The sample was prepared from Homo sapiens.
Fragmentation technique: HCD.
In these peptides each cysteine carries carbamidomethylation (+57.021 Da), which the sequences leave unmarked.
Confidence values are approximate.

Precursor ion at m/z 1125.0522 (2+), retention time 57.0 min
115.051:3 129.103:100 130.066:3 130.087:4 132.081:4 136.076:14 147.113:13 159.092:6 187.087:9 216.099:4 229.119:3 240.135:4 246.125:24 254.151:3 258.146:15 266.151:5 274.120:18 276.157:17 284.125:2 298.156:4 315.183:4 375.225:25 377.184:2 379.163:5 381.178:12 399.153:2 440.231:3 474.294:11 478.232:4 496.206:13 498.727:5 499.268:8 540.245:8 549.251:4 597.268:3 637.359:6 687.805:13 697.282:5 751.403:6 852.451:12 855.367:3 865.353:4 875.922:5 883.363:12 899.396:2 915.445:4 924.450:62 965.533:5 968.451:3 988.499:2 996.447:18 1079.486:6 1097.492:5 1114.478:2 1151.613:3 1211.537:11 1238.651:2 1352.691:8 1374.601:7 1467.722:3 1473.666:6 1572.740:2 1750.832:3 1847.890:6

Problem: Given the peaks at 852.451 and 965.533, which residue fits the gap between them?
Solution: The gap comes to 113.082. The residue that fits is leucine or isoleucine (L/I), residue mass 113.084.

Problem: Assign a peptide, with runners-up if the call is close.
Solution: SWKPPADDGGSWITNYVVEK
How sure: 0.99

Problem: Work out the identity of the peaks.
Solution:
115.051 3 GG internal
129.103 100 y1-H2O
130.066 3 unknown
130.087 4 y1-NH3
132.081 4 unknown
136.076 14 immonium Y
147.113 13 y1
159.092 6 immonium W
187.087 9 unknown
216.099 4 TN internal
229.119 3 VE internal
240.135 4 unknown
246.125 24 a2
254.151 3 unknown
258.146 15 y2-H2O
266.151 5 PPA internal
274.120 18 b2
276.157 17 y2
284.125 2 PAD internal
298.156 4 unknown
315.183 4 WK internal
375.225 25 y3
377.184 2 NYV internal
379.163 5 TNY internal
381.178 12 PPAD internal
399.153 2 PADD internal
440.231 3 unknown
474.294 11 y4
478.232 4 TNYV internal
496.206 13 PPADD internal
498.727 5 unknown
499.268 8 b4
540.245 8 unknown
549.251 4 unknown
597.268 3 unknown
637.359 6 y5
687.805 13 unknown
697.282 5 unknown
751.403 6 y6
852.451 12 y7
855.367 3 unknown
865.353 4 unknown
875.922 5 y16++
883.363 12 unknown
899.396 2 unknown
915.445 4 y17-H2O++
924.450 62 y17++
965.533 5 y8
968.451 3 unknown
988.499 2 y18++
996.447 18 unknown
1079.486 6 unknown
1097.492 5 unknown
1114.478 2 unknown
1151.613 3 y9
1211.537 11 unknown
1238.651 2 y10
1352.691 8 y12
1374.601 7 unknown
1467.722 3 y13
1473.666 6 unknown
1572.740 2 unknown
1750.832 3 y16
1847.890 6 y17

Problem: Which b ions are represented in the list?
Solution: b2 and b4.

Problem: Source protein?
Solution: Titin (TTN, Q8WZ42), residues 31670 to 31689.

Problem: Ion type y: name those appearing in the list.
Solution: y1, y2, y3, y4, y5, y6, y7, y8, y9, y10, y12, y13, y16, y17 and y18.

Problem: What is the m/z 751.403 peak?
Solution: m/z 751.403 = y6; the last 6 residues (NYVVEK), charge 1+.